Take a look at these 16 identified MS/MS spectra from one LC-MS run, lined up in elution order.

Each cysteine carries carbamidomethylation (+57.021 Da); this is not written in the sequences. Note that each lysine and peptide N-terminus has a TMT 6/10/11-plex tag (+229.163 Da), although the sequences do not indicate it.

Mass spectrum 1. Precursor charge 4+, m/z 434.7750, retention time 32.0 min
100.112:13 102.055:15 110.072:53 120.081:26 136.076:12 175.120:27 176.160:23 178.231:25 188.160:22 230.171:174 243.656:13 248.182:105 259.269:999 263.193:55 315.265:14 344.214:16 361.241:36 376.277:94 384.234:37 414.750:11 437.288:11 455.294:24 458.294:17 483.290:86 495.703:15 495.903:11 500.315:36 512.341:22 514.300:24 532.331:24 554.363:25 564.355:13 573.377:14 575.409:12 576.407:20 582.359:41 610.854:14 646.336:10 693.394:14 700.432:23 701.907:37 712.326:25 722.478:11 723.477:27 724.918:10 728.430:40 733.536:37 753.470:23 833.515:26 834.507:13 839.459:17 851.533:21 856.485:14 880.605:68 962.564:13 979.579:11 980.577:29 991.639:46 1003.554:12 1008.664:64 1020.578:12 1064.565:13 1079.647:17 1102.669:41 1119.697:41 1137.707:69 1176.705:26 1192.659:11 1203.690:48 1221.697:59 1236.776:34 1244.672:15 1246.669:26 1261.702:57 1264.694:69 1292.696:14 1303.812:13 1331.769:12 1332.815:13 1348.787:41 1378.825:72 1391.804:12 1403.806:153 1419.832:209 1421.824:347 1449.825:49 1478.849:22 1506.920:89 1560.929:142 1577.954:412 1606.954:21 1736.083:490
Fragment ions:
  376.277 y1 +K
  733.536 y2 +K
  880.605 y3 +F
  1008.664 y4 +Q
  1137.707 y5 +E
  1236.776 y6 +V
  344.214 b2 +GG
  500.315 b3 +R
  728.430 b5 +VE
  856.485 b6 +Q
  1003.554 b7 +F
  991.639 y4-NH3
  1119.697 y5-H2O
  483.290 b3-NH3
  582.359 b4-NH3
  839.459 b6-NH3
  700.432 a5
  1736.083 precursor
  102.055 imm E
  120.081 imm F
  230.171 tag ion
Suggested sequence: GGRVEQFKK
Chance of being right: 90%
Competing matches: n/a
Calculated monoisotopic mass: 1735.0713 Da | Protein match: Large ribosomal subunit protein bL31B (rpmE2, O34967)

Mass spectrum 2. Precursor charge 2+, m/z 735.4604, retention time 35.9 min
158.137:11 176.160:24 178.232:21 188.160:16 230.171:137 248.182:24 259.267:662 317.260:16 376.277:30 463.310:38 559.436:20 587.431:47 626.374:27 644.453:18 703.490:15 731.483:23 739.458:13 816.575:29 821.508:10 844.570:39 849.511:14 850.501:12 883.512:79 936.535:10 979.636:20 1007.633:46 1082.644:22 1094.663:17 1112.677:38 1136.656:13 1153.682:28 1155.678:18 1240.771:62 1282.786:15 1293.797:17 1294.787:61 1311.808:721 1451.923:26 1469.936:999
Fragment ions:
  376.277 y1 +K
  463.310 y2 +S
  626.374 y3 +Y
  739.458 y4 +L
  883.512 y6 +GS
  587.431 b1 +K
  644.453 b2 +G
  731.483 b3 +S
  844.570 b4 +L
  1007.633 b5 +Y
  1094.663 b6 +S
  559.436 a1
  703.490 a3
  816.575 a4
  979.636 a5
  1469.936 precursor
  230.171 tag ion
Suggested sequence: KGSLYSK
Chance of being right: 90%
Competing matches: n/a
Calculated monoisotopic mass: 1468.9222 Da | Protein match: Spore coat protein I (cotI, O34656)

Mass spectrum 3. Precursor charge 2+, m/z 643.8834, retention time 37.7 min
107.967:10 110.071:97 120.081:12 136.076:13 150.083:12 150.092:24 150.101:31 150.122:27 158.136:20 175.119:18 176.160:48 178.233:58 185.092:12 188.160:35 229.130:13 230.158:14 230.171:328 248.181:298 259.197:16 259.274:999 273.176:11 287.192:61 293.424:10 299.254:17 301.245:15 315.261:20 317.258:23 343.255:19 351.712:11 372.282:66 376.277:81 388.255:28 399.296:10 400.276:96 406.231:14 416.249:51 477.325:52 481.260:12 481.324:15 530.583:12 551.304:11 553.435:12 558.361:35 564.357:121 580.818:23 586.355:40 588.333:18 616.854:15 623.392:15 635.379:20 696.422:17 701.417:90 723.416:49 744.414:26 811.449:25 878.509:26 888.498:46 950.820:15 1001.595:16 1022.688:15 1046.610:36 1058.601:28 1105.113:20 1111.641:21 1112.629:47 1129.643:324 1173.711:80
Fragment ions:
  376.277 y1 +K
  477.325 y2 +T
  564.357 y3 +S
  701.417 y4 +H
  287.192 b1 +G
  400.276 b2 +L
  586.355 b3 +W
  723.416 b4 +H
  259.197 a1
  372.282 a2
  558.361 a3
  635.379 precursor-NH3 2+
  110.071 imm H
  230.171 tag ion
Suggested sequence: GLWHSTK
Chance of being right: 99%
Competing matches: n/a
Calculated monoisotopic mass: 1285.7549 Da | Protein match: Uncharacterized protein YxbC (yxbC, P46327)

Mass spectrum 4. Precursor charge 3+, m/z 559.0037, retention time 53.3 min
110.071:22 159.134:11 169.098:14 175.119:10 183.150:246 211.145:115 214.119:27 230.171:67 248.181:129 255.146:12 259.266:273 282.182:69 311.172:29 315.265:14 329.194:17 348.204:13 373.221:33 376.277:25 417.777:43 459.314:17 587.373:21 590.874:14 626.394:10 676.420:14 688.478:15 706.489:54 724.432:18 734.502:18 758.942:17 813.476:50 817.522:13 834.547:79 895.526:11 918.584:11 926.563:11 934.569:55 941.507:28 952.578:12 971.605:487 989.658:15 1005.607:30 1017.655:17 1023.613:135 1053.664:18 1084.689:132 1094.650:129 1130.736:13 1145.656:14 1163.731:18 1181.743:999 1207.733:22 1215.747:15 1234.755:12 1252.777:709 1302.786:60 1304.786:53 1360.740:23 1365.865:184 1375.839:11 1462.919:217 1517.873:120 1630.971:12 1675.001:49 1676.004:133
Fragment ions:
  175.119 y1 +R
  373.221 y3 +TP
  941.507 y9
  734.502 b2 +FK
  918.584 b4 +PS
  1017.655 b5 +V
  1130.736 b6 +L
  1302.786 b8 +GD
  255.146 y2-NH3
  989.658 a5
  1675.001 precursor
  230.171 tag ion
Suggested sequence: FKPSVLGDTPR
Chance of being right: 90%
Competing matches: n/a
Calculated monoisotopic mass: 1673.9870 Da | Protein match: Uncharacterized protein YwcH (ywcH, P39606)

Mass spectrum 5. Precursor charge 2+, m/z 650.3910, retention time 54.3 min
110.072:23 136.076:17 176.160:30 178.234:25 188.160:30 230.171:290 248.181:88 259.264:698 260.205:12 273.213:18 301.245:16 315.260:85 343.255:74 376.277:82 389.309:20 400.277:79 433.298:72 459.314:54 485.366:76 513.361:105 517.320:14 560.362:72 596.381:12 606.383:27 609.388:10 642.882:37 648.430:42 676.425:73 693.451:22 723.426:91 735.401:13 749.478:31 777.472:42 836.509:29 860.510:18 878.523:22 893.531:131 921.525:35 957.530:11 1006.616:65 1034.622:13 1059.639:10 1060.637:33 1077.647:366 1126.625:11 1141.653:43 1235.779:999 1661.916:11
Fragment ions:
  376.277 y1 +K
  957.530 y6
  343.255 b1 +L
  400.277 b2 +G
  513.361 b3 +L
  676.425 b4 +Y
  777.472 b5 +T
  459.314 y2-CH4SO
  560.362 y3-CH4SO
  723.426 y4-CH4SO
  836.509 y5-CH4SO
  893.531 y6-CH4SO
  860.510 b6-CH4SO
  315.260 a1
  485.366 a3
  648.430 a4
  749.478 a5
  136.076 imm Y
  230.171 tag ion
Suggested sequence: LGLYTM(ox)K
Chance of being right: 99%
Competing matches: n/a
Calculated monoisotopic mass: 1298.7674 Da | Protein match: Beta-hexosaminidase (nagZ, P40406)

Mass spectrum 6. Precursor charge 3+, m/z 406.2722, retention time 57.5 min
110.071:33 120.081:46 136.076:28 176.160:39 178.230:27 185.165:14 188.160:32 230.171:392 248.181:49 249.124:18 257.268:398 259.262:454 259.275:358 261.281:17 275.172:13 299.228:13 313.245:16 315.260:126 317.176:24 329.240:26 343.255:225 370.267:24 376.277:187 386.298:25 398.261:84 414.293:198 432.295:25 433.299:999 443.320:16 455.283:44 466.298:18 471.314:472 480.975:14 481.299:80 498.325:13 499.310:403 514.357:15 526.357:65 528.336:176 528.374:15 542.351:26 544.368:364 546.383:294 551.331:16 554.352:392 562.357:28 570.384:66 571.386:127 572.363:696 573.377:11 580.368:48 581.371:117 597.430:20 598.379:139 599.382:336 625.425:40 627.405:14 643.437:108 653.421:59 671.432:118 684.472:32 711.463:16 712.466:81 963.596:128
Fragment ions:
  376.277 y1 +K
  433.299 y2 +G
  546.383 y3 +L
  343.255 b1 +I
  414.293 b2 +A
  471.314 b3 +G
  572.363 b4 +T
  671.432 b5 +V
  528.374 y3-H2O
  554.352 b4-H2O
  653.421 b5-H2O
  315.260 a1
  386.298 a2
  443.320 a3
  544.368 a4
  643.437 a5
  230.171 tag ion
Suggested sequence: IAGTVLGK
Chance of being right: 99%
Competing matches: n/a
Calculated monoisotopic mass: 1215.7957 Da | Protein match: Dihydroneopterin aldolase (folB, P28823)

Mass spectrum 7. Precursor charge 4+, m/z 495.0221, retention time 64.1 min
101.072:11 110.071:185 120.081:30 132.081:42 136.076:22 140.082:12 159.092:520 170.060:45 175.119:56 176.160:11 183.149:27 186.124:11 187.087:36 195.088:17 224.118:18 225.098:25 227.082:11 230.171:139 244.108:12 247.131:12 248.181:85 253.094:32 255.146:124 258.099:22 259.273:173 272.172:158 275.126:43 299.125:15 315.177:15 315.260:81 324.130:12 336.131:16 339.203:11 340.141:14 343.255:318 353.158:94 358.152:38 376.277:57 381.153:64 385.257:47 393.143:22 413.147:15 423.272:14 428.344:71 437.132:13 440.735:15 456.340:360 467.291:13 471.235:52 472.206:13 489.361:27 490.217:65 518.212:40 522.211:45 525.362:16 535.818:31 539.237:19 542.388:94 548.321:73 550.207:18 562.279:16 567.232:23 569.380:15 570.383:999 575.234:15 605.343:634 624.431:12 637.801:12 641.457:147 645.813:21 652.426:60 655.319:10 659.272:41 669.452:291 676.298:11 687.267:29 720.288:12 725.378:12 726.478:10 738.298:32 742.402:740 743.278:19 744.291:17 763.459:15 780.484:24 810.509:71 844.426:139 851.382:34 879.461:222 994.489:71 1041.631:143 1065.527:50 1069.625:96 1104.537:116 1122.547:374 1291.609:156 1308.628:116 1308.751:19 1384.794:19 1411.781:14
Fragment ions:
  175.119 y1 +R
  272.172 y2 +P
  385.257 y3 +I
  548.321 y4 +Y
  605.343 y5 +G
  742.402 y6 +H
  879.461 y7 +H
  994.489 y8 +D
  1065.527 y9 +A
  1122.547 y10 +G
  1308.628 y11 +W
  343.255 b1 +L
  456.340 b2 +I
  570.383 b3 +N
  669.452 b4 +V
  255.146 y2-NH3
  725.378 y6-NH3
  1104.537 y10-H2O
  1291.609 y11-NH3
  645.813 y11-H2O 2+
  652.426 b4-NH3
  315.260 a1
  428.344 a2
  542.388 a3
  641.457 a4
  195.088 int HG
  225.098 int DH-CO
  244.108 int WG
  247.131 int HH-CO
  253.094 int DH
  275.126 int HH
  324.130 int ADH
  358.152 int HGY
  381.153 int GADH
  471.235 int HGYI
  110.071 imm H
  136.076 imm Y
  159.092 imm W
  230.171 tag ion
Suggested sequence: LINVWGADHHGYIPR
Chance of being right: 99%
Competing matches: n/a
Calculated monoisotopic mass: 1976.0584 Da | Protein match: Arginine--tRNA ligase (argS, P46906)

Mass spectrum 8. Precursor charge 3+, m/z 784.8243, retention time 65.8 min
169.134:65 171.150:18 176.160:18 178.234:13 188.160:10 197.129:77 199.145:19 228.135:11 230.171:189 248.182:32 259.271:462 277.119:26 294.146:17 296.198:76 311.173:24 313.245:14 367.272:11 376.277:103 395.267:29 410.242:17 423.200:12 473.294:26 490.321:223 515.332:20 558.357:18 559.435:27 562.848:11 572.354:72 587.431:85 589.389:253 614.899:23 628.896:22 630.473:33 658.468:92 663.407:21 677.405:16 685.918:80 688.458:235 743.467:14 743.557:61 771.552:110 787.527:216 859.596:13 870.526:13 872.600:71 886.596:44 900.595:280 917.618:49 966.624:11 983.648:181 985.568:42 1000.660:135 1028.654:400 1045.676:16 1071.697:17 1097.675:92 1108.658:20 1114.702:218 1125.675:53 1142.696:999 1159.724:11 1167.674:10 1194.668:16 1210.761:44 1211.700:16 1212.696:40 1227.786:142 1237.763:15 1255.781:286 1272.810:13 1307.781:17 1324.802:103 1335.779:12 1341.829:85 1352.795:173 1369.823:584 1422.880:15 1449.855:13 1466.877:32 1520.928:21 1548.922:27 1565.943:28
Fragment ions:
  376.277 y1 +K
  490.321 y2 +N
  589.389 y3 +V
  688.458 y4 +V
  787.527 y5 +V
  886.596 y6 +V
  983.648 y7 +P
  587.431 b1 +K
  658.468 b2 +A
  771.552 b3 +L
  900.595 b4 +E
  1028.654 b5 +Q
  1142.696 b6 +N
  1255.781 b7 +L
  1369.823 b8 +N
  1466.877 b9 +P
  1565.943 b10 +V
  473.294 y2-NH3
  966.624 y7-NH3
  1125.675 b6-NH3
  562.848 b6-H2O 2+
  1237.763 b7-H2O
  1352.795 b8-NH3
  1449.855 b9-NH3
  1548.922 b10-NH3
  559.435 a1
  630.473 a2
  743.557 a3
  872.600 a4
  1000.660 a5
  1114.702 a6
  1227.786 a7
  1341.829 a8
  169.134 int PV-CO
  171.150 int VV-CO
  197.129 int PV
  199.145 int VV
  228.135 int NL
  296.198 int PVV
  311.173 int NPV
  395.267 int PVVV
  410.242 int NPVV
  230.171 tag ion
Suggested sequence: KALEQNLNPVVVVNK
Chance of being right: 99%
Competing matches: n/a
Calculated monoisotopic mass: 2351.4509 Da | Protein match: Large ribosomal subunit assembly factor BipA (bipA, O07631)

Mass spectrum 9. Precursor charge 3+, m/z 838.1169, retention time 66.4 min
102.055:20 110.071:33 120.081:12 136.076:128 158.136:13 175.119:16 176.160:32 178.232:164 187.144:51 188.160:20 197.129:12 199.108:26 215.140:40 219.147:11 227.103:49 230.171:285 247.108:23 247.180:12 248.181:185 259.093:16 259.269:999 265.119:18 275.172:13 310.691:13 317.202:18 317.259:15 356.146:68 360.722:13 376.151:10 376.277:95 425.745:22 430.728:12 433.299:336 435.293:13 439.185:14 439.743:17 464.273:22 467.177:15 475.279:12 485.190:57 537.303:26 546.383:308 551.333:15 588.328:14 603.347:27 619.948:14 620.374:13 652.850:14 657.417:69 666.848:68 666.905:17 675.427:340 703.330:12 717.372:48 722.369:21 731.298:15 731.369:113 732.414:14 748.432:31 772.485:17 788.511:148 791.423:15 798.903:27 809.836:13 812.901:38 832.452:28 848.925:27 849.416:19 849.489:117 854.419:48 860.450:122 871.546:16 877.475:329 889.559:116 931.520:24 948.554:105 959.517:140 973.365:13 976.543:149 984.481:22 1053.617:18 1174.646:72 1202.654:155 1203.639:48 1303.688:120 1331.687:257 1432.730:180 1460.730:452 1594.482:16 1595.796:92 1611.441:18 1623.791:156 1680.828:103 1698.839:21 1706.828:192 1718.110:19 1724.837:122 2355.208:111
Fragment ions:
  376.277 y1 +K
  433.299 y2 +G
  546.383 y3 +L
  675.427 y4 +E
  788.511 y5 +I
  889.559 y6 +T
  317.202 b1 +S
  464.273 b2 +F
  620.374 b3 +R
  310.691 b3 2+
  748.432 b4 +Q
  877.475 b5 +E
  976.543 b6 +V
  537.303 b7 2+ +P
  1331.687 b9 +EE
  1460.730 b10 +E
  1623.791 b11 +Y
  1724.837 b12 +T
  657.417 y4-H2O
  871.546 y6-H2O
  603.347 b3-NH3
  860.450 b5-NH3
  430.728 b5-NH3 2+
  959.517 b6-NH3
  1706.828 b12-H2O
  948.554 a6
  1303.688 a9
  1432.730 a10
  1595.796 a11
  187.144 int TI-CO
  197.129 int VP
  199.108 int PE-CO
  215.140 int TI
  227.103 int PE
  247.108 int YT-H2O
  259.093 int EE
  265.119 int YT
  356.146 int PEE
  485.190 int PEEE
  102.055 imm E
  120.081 imm F
  136.076 imm Y
  230.171 tag ion
Suggested sequence: SFRQEVPEEEYTIELGK
Chance of being right: 99%
Competing matches: n/a
Calculated monoisotopic mass: 2511.3263 Da | Protein match: Pyruvate dehydrogenase E1 component subunit beta (pdhB, P21882)

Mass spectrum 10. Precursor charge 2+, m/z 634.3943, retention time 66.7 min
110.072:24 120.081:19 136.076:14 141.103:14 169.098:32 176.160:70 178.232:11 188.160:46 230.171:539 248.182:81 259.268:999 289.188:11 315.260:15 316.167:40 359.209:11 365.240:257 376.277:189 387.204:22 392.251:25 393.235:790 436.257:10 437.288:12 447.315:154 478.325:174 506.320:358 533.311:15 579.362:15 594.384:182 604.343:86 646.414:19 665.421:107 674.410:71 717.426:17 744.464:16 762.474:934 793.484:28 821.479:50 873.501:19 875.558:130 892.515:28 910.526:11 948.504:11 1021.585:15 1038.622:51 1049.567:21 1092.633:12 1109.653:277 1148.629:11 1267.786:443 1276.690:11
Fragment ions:
  376.277 y1 +K
  447.315 y2 +A
  594.384 y3 +F
  665.421 y4 +A
  762.474 y5 +P
  875.558 y6 +I
  393.235 b1 +Y
  506.320 b2 +I
  674.410 b4 +PA
  821.479 b5 +F
  892.515 b6 +A
  365.240 a1
  478.325 a2
  646.414 a4
  793.484 a5
  1267.786 precursor
  141.103 int PA-CO
  169.098 int PA
  316.167 int PAF
  387.204 int PAFA
  120.081 imm F
  136.076 imm Y
  230.171 tag ion
Suggested sequence: YIPAFAK
Chance of being right: 99%
Competing matches: n/a
Calculated monoisotopic mass: 1266.7742 Da | Protein match: Ribulose-phosphate 3-epimerase (rpe, O34557)

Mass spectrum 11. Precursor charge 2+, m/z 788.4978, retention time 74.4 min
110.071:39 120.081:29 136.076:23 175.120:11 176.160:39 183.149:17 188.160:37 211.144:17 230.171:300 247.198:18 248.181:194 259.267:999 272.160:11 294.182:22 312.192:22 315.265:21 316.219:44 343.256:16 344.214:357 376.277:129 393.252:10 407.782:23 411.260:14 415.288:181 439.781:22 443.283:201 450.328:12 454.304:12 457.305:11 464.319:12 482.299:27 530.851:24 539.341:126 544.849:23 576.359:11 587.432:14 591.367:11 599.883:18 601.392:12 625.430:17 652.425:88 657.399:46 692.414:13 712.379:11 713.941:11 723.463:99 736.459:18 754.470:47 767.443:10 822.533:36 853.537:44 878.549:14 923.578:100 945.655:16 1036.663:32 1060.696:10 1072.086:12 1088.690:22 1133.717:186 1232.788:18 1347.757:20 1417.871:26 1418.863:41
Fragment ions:
  376.277 y1 +K
  539.341 y2 +Y
  652.425 y3 +L
  723.463 y4 +A
  822.533 y5 +V
  923.578 y6 +T
  1036.663 y7 +I
  1133.717 y8 +P
  1232.788 y9 +V
  344.214 b1 +N
  443.283 b2 +V
  754.470 b5 +PIT
  853.537 b6 +V
  736.459 b5-H2O
  316.219 a1
  415.288 a2
  183.149 int PI-CO
  211.144 int PI
  272.160 int TVA
  294.182 int PIT-H2O
  312.192 int PIT
  411.260 int VPIT
  482.299 int PITVA
  136.076 imm Y
  230.171 tag ion
Suggested sequence: NVPITVALYK
Chance of being right: 99%
Competing matches: n/a
Calculated monoisotopic mass: 1574.9802 Da | Protein match: Uncharacterized lipoprotein YerH (yerH, O34629)

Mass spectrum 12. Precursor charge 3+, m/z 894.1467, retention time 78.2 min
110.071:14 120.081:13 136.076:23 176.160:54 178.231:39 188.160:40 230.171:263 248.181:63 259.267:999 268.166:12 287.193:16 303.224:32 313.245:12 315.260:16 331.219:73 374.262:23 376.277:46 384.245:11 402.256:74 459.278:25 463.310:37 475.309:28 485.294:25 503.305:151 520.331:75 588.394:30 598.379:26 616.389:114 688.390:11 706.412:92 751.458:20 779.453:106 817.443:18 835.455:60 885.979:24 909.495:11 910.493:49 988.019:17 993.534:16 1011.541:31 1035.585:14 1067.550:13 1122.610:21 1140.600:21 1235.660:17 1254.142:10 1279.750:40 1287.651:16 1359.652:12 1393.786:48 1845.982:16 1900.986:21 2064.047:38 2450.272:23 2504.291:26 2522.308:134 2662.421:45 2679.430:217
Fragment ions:
  376.277 y1 +K
  463.310 y2 +S
  520.331 y3 +G
  706.412 y4 +W
  835.455 y5 +E
  1279.750 y7 +SK
  1393.786 y8 +N
  885.979 y11 2+ +TFE
  331.219 b1 +T
  402.256 b2 +A
  503.305 b3 +T
  616.389 b4 +I
  779.453 b5 +Y
  910.493 b6 +M
  1011.541 b7 +T
  1287.651 b9 +FE
  1845.982 b12 +NSK
  988.019 b13 2+ +E
  817.443 y5-H2O
  384.245 b2-H2O
  485.294 b3-H2O
  598.379 b4-H2O
  993.534 b7-H2O
  1140.600 b8-H2O
  303.224 a1
  374.262 a2
  475.309 a3
  588.394 a4
  751.458 a5
  688.390 int ENSK
  120.081 imm F
  136.076 imm Y
  230.171 tag ion
Suggested sequence: TATIYMTFENSKEWGSK
Chance of being right: 99%
Competing matches: n/a
Calculated monoisotopic mass: 2679.4187 Da | Protein match: Spore coat protein GerQ (gerQ, P39620)

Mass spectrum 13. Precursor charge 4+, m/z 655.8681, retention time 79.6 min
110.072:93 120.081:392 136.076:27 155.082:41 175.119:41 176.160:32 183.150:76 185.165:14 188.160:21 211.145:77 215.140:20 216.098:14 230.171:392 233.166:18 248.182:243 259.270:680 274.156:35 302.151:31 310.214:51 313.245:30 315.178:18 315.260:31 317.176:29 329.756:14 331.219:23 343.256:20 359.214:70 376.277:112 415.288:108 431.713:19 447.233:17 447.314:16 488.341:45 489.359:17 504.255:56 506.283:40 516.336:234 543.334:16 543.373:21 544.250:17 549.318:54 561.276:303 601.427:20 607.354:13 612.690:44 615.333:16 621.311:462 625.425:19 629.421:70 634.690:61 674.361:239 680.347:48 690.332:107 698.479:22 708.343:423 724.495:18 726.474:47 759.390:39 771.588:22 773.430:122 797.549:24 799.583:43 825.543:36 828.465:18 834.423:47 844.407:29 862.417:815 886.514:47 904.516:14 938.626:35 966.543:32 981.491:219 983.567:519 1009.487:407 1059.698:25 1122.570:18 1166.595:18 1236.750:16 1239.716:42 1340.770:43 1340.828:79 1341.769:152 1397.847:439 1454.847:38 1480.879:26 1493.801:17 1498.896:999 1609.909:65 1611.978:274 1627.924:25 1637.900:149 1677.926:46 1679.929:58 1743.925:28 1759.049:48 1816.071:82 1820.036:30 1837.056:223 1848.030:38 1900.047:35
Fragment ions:
  175.119 y1 +R
  447.233 y4 +SQG
  504.255 y5 +G
  561.276 y6 +G
  674.361 y7 +L
  773.430 y8 +V
  886.514 y9 +L
  983.567 y10 +P
  1340.828 y11 +K
  1397.847 y12 +G
  1498.896 y13 +T
  1611.978 y14 +I
  1759.049 y15 +F
  1816.071 y16 +G
  359.214 b1 +E
  506.283 b2 +F
  621.311 b3 +D
  708.343 b4 +S
  862.417 b6 +PG
  1009.487 b7 +F
  1122.570 b8 +I
  1637.900 b11 +TGK
  1848.030 b13 +PL
  544.250 y6-NH3
  966.543 y10-NH3
  1480.879 y13-H2O
  690.332 b4-H2O
  844.407 b6-H2O
  331.219 a1
  680.347 a4
  834.423 a6
  981.491 a7
  1609.909 a11
  1820.036 a13
  155.082 int PG
  183.150 int PL-CO
  211.145 int PL
  215.140 int IT
  216.098 int SQ
  302.151 int PGF
  310.214 int PLV
  415.288 int GK
  516.336 int TGK
  625.425 int GKPL
  629.421 int ITGK
  120.081 imm F
  230.171 tag ion
Suggested sequence: EFDSPGFITGKPLVLGGSQGR
Chance of being right: 99%
Competing matches: n/a
Calculated monoisotopic mass: 2619.4426 Da | Protein match: Catabolic NAD-specific glutamate dehydrogenase RocG (rocG, P39633)

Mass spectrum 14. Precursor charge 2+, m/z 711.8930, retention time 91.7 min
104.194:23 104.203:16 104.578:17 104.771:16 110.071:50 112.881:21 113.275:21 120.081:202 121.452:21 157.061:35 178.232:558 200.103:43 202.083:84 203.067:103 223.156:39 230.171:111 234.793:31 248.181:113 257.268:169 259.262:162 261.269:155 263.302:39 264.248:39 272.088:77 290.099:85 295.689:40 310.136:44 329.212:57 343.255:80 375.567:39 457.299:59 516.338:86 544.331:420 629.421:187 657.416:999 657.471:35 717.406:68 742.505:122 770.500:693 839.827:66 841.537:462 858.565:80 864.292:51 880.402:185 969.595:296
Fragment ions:
  343.255 b1 +I
  457.299 b2 +N
  544.331 b3 +S
  657.416 b4 +L
  770.500 b5 +I
  841.537 b6 +A
  969.595 b7 +Q
  202.083 y2-H2O
  203.067 y2-NH3
  290.099 y3-NH3
  516.338 a3
  629.421 a4
  742.505 a5
  200.103 int AQ
  120.081 imm F
  230.171 tag ion
Suggested sequence: INSLIAQFSNS
Chance of being right: 99%
Competing matches: n/a
Calculated monoisotopic mass: 1421.7717 Da | Protein match: AB hydrolase superfamily protein YisY (yisY, O06734)

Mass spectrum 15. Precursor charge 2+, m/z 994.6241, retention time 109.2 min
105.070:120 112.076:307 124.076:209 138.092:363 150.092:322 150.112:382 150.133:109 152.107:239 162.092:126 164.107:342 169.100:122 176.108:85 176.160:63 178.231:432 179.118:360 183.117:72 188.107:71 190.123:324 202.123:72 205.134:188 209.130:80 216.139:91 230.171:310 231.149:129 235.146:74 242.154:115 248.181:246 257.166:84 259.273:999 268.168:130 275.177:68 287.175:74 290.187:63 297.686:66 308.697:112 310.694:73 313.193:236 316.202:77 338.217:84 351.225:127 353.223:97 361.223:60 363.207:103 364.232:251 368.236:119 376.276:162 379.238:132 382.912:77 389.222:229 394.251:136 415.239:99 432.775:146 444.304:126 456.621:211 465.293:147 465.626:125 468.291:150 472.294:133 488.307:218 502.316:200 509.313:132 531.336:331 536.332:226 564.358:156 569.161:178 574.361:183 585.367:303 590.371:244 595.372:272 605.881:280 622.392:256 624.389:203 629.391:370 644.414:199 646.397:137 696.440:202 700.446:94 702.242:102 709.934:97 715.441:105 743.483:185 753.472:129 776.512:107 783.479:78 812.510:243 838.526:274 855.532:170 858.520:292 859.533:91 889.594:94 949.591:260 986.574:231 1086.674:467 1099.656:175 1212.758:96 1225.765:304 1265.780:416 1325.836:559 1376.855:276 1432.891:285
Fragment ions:
  376.276 y1 +K
  776.512 y5
  889.594 y6 +L
  444.304 b2 +TL
  531.336 b3 +S
  644.414 b4 +I
  743.483 b5 +V
  858.520 b6 +D
  986.574 b7 +Q
  1099.656 b8 +I
  1212.758 b9 +L
  1325.836 b10 +I
  646.397 y4-NH3
  230.171 tag ion
Suggested sequence: TLSIVDQILITSVK
Chance of being right: 90%
Competing matches: n/a
Calculated monoisotopic mass: 1987.2335 Da | Protein match: Long-chain-fatty-acid--CoA ligase (lcfA, P94547)

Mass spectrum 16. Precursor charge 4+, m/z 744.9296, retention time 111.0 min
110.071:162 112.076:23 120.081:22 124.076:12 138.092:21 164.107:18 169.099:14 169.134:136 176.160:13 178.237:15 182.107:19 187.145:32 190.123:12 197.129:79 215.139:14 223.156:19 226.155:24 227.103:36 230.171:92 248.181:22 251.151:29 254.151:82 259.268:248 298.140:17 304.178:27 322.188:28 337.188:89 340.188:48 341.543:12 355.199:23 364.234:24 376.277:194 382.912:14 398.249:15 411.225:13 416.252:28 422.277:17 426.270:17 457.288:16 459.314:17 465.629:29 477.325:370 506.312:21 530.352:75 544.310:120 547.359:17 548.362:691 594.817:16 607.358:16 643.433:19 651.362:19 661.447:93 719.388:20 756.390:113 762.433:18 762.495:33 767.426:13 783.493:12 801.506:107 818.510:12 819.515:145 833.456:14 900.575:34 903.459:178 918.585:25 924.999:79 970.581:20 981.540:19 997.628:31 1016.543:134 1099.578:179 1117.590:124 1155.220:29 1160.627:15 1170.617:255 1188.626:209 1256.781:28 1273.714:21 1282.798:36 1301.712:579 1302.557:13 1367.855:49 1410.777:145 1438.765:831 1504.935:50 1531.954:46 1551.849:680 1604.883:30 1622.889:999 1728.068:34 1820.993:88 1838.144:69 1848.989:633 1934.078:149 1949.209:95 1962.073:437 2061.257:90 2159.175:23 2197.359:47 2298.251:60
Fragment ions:
  376.277 y1 +K
  477.325 y2 +T
  548.362 y3 +A
  661.447 y4 +I
  762.495 y5 +T
  819.515 y6 +G
  918.585 y7 +V
  416.252 b1 +W
  544.310 b2 +Q
  756.390 b4 +PD
  903.459 b5 +F
  1016.543 b6 +I
  1117.590 b7 +T
  1188.626 b8 +A
  1301.712 b9 +L
  1438.765 b10 +H
  1551.849 b11 +I
  1622.889 b12 +A
  1848.989 b14 +PE
  924.999 b14 2+
  1962.073 b15 +L
  981.540 b15 2+
  459.314 y2-H2O
  530.352 y3-H2O
  643.433 y4-H2O
  801.506 y6-H2O
  900.575 y7-H2O
  997.628 y8-H2O
  1099.578 b7-H2O
  1170.617 b8-H2O
  767.426 b11-H2O 2+
  1604.883 b12-H2O
  2298.251 b19-H2O
  1160.627 a8
  1273.714 a9
  1410.777 a10
  1820.993 a14
  1934.078 a15
  169.099 int AP
  169.134 int PV-CO
  187.145 int IT-CO
  197.129 int PV
  215.139 int IT
  223.156 int LH-CO
  227.103 int PE
  251.151 int LH
  254.151 int PVG
  298.140 int APE
  322.188 int ALH
  340.188 int PEL
  355.199 int PVGT
  364.234 int LHI
  411.225 int IAPE
  110.071 imm H
  120.081 imm F
  230.171 tag ion
Suggested sequence: WQPDFITALHIAPELPVGTIATK
Chance of being right: 99%
Competing matches: n/a
Calculated monoisotopic mass: 2975.6890 Da | Protein match: N-acetyldiaminopimelate deacetylase (ykuR, O34916)

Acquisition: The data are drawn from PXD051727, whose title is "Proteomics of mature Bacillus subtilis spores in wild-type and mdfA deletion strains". Biological source: Bacillus subtilis PY79. The sample: strain: PY79; material: mature spores; extract: high pH reversed-phase peptide fraction; fraction: 7. Peptides were produced with trypsin as the protease. MS instrument: Orbitrap Fusion.